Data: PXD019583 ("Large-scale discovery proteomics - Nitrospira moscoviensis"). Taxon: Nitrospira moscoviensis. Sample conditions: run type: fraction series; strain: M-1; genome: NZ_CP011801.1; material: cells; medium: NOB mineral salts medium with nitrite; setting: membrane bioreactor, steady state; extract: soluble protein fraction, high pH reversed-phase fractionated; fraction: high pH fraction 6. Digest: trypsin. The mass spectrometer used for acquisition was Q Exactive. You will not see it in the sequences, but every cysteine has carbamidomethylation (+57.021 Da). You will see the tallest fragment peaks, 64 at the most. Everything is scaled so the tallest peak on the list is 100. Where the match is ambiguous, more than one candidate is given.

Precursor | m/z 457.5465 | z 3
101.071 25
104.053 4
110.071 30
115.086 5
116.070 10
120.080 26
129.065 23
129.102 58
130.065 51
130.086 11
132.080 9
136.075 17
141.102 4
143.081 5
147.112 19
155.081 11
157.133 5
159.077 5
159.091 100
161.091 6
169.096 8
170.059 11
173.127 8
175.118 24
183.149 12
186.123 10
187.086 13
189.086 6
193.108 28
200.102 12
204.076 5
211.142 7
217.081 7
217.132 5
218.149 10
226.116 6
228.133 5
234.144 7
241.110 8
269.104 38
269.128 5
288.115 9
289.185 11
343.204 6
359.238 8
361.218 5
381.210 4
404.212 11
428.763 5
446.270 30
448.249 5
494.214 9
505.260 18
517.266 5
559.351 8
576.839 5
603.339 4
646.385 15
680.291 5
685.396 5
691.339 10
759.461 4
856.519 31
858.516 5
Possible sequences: {"HMPAGWWTDAAK": "very high"}
Monoisotopic mass: 1369.6237 Da
Error: -4.4 ppm
Intensity explained: 41%
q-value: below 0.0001
Order not fixed by the main ion series: H1-M2, P3-G5
Fragment annotation: imm M = 104.053, imm H = 110.071, y1-H2O = 129.102, y1-NH3 = 130.086, y1 = 147.112, imm W = 159.091, y2 = 218.149, int. PAG = 226.116, a2 = 241.110, b2 = 269.104, int. TDA = 288.115, y3 = 289.185, y4 = 404.212, b5 = 494.214, y5 = 505.260, b6 = 680.291, y6 = 691.339